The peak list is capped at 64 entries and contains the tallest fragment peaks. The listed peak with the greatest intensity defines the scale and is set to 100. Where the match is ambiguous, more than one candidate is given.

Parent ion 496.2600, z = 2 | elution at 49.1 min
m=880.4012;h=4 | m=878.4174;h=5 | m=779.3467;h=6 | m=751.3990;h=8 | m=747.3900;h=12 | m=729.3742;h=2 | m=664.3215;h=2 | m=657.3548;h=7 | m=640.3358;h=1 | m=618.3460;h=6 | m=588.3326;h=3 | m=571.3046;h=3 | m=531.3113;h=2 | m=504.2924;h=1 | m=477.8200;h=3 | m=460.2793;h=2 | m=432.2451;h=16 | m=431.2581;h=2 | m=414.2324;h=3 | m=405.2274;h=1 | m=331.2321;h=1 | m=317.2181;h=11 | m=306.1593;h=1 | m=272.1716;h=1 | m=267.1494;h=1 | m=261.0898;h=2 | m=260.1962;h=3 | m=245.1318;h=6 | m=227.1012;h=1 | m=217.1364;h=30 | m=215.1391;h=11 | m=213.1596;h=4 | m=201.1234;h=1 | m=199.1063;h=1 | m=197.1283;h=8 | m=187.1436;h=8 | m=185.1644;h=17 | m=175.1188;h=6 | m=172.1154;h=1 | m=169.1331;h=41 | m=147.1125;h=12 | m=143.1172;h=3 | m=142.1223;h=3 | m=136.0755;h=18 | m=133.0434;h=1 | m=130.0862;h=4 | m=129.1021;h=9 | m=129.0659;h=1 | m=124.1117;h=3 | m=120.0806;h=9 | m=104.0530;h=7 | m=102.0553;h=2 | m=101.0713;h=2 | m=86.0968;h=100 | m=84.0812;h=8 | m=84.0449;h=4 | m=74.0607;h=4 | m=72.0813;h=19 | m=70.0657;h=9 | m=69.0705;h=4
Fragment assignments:
y1	147.11
y2	260.20
y3	317.22
y4	432.25
y5	531.31
y6	618.35
y7	747.39
b2	245.13
y1-H2O	129.10
y1-NH3	130.09
y4-H2O	414.23
y7-H2O	729.37
a2	217.14
int ME	261.09
imm. V	72.08
imm. E-H2O	84.04
imm. K-NH3	84.08
imm. L/I	86.10
imm. E	102.06
imm. M	104.05
Sequence: IMESVN(+0.98)GLK (prob. 99%)
Modified residues: deamidation on N6; Elemental formula: C42H74N10O15S; Calculated mass: 990.5056 Da; Matched intensity: 55%; Cleavages seen: 7 of 8; Source protein: Superkiller complex protein 2 (SKIC2, Q15477); Location: 829-837; Species: Homo sapiens; Observed mass: 990.505 Da; Residues the ladder does not order: I1-M2

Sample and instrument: The sample was prepared from Homo sapiens. Recorded for this sample: material: cultured cells; fraction: HILIC fraction 9. The proteins underwent trypsin digestion. Fragmentation type: HCD.